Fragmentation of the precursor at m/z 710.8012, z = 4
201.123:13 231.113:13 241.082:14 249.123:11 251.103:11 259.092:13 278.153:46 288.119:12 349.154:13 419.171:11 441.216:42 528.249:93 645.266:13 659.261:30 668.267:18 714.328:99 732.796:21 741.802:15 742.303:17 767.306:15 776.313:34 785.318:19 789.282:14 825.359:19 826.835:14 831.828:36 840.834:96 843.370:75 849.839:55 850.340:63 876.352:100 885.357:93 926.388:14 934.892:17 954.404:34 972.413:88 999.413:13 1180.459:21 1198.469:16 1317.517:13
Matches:
#1 EFDYHDYLDHFSEAVEEWSYMK (prob. 0.99)
Formula: C131H170N28O42S | Calculated monoisotopic mass: 2839.1748 Da | Explained intensity: 90% | Taxon: Cupriavidus necator | Observed mass: 2839.176 Da | Order not shown by the fragments: E1-D9, M21-K22
Assignments: internal EE-H2O 241.082, a2 249.123, internal SY 251.103, internal EE 259.092, y2 278.153, internal SEA 288.119, y5-NH3²⁺ 349.154, y3 441.216, y4 528.249, b10-H2O²⁺ 659.261, b10²⁺ 668.267, y5 714.328, b11-H2O²⁺ 732.796, b11²⁺ 741.802, b11²⁺ M+1 742.303, b12-H2O²⁺ 776.313, b12²⁺ 785.318, b6-H2O 789.282, y6-H2O 825.359, b13-H2O²⁺ 840.834, y6 843.370, b13²⁺ 849.839, b13²⁺ M+1 850.340, b14-H2O²⁺ 876.352, b14²⁺ 885.357, b15²⁺ 934.892, y7-H2O 954.404, y7 972.413, b16²⁺ 999.413, b9-H2O 1180.459, b9 1198.469, b10-H2O 1317.517

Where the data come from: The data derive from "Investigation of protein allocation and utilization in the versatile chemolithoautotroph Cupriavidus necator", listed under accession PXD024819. The sample was obtained from Cupriavidus necator H16. Experimental condition: strain: H16 (DSM 428); genome: GCA_000009285.2; material: whole cells; setting: chemostat steady state; medium: minimal medium, ammonium limitation (fructose carbon source); dilution rate: 0.25 per hour. Digestion: trypsin. These are HCD spectra acquired on Q Exactive HF.